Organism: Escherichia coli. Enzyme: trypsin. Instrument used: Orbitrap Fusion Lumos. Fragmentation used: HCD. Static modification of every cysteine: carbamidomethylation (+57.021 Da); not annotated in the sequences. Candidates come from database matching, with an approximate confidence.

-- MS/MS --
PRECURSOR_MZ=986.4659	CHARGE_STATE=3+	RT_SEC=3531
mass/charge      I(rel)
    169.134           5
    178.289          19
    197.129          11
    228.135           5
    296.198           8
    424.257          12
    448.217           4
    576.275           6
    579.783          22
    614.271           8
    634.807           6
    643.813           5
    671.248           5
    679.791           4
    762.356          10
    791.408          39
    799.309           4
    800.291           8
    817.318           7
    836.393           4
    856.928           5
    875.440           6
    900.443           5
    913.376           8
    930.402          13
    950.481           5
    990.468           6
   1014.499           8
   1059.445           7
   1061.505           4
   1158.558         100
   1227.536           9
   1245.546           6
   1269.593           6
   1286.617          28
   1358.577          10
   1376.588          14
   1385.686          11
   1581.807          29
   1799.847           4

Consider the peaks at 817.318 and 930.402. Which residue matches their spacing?
Spacing 113.084 -> leucine or isoleucine (L/I), residue mass 113.084.

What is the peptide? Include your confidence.
EEMNNAGAIEVSMPVVQPADLWQESGR
Confidence in the match: almost certain, 99%
Other possibilities: none close

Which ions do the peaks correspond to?
y10 = 1158.558, y14++ = 791.408, y14 = 1581.807, y11 = 1286.617, y10++ = 579.783, b13 = 1376.588, b9 = 930.402, internal PVVQ = 424.257, y12 = 1385.686, internal PV = 197.129, y6 = 762.356, b13-H2O = 1358.577, b12-H2O = 1227.536, b8-NH3 = 800.291, y18++ = 1014.499, internal PVV = 296.198, b9-NH3 = 913.376, b8 = 817.318, b10 = 1059.445, y7 = 875.440, y8 = 990.468, y11-NH3 = 1269.593, y5 = 576.275, y11-H2O++ = 634.807, b12 = 1245.546, internal PV-CO = 169.134, y11++ = 643.813, y15++ = 856.928, b6-H2O = 671.248, internal VQ = 228.135, y16++ = 900.443, b17 = 1799.847, y9 = 1061.505, b8-H2O = 799.309, y4 = 448.217